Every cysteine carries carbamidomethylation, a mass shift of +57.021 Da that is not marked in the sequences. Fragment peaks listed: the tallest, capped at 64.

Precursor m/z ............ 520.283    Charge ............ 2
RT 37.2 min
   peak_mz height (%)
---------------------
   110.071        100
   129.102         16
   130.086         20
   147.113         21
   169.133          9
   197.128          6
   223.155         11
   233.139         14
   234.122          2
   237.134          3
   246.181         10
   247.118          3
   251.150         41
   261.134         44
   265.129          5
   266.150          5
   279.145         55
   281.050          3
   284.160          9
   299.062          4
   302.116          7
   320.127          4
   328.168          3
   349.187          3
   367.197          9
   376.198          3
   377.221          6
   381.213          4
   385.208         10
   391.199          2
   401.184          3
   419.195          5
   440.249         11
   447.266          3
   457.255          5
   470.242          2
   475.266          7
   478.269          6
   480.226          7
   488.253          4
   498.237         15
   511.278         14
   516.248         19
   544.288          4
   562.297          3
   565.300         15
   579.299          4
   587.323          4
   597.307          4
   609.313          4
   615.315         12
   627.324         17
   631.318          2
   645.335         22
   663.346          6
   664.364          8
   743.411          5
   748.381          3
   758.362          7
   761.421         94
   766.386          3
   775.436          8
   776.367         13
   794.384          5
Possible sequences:
1. [Acetyl]-VHPVSTMVK (99%)
Modified residues: acetylation on the N-terminus
Explained intensity: 79%
Bonds covered: 7 of 8
Protein match: L-lactate dehydrogenase C chain (LDHC, P07864)
Species: Homo sapiens
Annotation:
H immonium 110.071
y1-H2O 129.102
y1-NH3 130.086
y1 147.113
internal PV-CO 169.133
internal PV 197.128
y2 246.181
a2 251.150
b2-H2O 261.134
internal PVS-H2O 266.150
b2 279.145
internal PVS 284.160
internal STM-H2O 302.116
internal STM 320.127
b3 376.198
y3 377.221
y7++ 381.213
internal PVST 385.208
internal VSTM 419.195
b4-H2O 457.255
b4 475.266
y4 478.269
prec-H2O++ 511.278
internal PVSTM 516.248
b5-H2O 544.288
b5 562.297
y5 565.300
internal PVSTMV 615.315
b6-H2O 645.335
b6 663.346
y6 664.364
y7-H2O 743.411
y7 761.421
a7 766.386
b7-H2O 776.367
b7 794.384

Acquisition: The sample originates from Homo sapiens. The peptides come from proteins digested with trypsin. Dissociation method: HCD.